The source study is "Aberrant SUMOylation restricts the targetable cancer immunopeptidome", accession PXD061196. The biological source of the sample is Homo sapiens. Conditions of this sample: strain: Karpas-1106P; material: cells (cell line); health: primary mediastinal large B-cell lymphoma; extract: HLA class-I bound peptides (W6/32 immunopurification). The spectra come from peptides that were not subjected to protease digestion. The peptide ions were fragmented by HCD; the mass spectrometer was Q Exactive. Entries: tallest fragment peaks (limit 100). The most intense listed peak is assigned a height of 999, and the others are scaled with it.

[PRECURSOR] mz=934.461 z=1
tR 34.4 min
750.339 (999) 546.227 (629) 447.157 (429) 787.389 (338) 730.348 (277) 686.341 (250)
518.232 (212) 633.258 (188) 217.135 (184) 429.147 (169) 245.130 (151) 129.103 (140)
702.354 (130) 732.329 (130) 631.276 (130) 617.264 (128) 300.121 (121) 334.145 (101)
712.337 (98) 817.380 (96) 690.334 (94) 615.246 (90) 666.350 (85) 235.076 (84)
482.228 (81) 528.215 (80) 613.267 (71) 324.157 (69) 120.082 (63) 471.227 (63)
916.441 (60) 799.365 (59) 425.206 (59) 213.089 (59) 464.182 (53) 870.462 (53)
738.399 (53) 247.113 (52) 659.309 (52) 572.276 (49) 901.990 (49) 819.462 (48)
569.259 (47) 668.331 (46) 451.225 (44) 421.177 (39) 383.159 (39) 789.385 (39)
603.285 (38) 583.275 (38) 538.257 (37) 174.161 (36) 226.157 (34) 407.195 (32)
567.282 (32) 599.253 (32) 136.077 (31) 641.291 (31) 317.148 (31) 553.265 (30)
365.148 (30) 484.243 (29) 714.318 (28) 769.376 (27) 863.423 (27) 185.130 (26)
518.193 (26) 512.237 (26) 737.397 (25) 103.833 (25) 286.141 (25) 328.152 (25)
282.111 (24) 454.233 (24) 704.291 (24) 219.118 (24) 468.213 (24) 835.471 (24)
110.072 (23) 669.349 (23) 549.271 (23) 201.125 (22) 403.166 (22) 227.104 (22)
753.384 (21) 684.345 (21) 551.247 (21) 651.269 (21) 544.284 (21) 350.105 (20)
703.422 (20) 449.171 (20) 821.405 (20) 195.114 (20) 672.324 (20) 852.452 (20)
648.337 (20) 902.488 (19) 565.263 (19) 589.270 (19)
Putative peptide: ALPDSM[Oxidation]VSV
Reliability: very high, 99%
Mods: oxidation on M6
Theoretical neutral mass: 933.4477 Da
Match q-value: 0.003
Source protein: Next to BRCA1 gene 1 protein (NBR1, Q14596)
Protein positions: 618-626
Residues the ladder does not order: P3-D4
What each peak is:
750.339,y7
546.227,internal PDSM[Oxidation]V
447.157,internal PDSM[Oxidation]
730.348,b7
686.341,y7-CH4SO
633.258,internal PDSM[Oxidation]VS
702.354,a7
732.329,y7-H2O
631.276,b6
300.121,internal PDS
334.145,internal SM[Oxidation]V
712.337,b7-H2O
817.380,b8
666.350,b7-CH4SO
613.267,b6-H2O
799.365,b8-H2O
870.462,p-CH4SO
451.225,y4
421.177,internal SM[Oxidation]VS
789.385,a8
603.285,a6
538.257,y5
567.282,b6-CH4SO
484.243,b5
863.423,y8
185.130,b2
282.111,internal PDS-H2O
753.384,b8-CH4SO
350.105,internal DSM[Oxidation]
449.171,internal DSM[Oxidation]V